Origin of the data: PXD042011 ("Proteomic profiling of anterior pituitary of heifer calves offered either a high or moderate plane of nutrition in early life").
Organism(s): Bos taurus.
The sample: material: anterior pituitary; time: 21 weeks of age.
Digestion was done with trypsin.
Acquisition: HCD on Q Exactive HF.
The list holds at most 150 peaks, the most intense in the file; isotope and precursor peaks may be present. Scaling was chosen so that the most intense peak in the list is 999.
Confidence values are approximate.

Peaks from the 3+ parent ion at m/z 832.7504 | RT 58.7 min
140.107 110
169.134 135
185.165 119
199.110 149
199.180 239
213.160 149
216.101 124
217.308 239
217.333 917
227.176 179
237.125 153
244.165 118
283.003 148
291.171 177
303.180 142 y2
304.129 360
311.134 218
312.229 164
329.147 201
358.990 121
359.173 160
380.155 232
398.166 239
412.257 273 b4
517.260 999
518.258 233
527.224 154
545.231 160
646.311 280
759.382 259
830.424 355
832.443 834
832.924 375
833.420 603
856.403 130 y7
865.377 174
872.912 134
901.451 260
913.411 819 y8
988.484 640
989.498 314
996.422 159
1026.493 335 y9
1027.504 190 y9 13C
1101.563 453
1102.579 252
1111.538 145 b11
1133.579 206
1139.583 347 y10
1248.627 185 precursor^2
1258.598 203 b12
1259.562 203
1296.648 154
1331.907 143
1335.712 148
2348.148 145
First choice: KPSVPETEADGFVLLGDTAHEQR
Confidence in the match: probable
Competing matches: none
Theoretical neutral mass: 2495.2292 Da
Precursor error: +0.1 ppm
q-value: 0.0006
From protein: UBAP1-MVB12-associated (UMA) domain containing 1 (UMAD1, A0AAA9T8C4)
Location: 13-35
Organism: Bos taurus
Observed mass: 2495.229 Da
Order not shown by the fragments: K1-V4, P5-G11, D17-E21, Q22-R23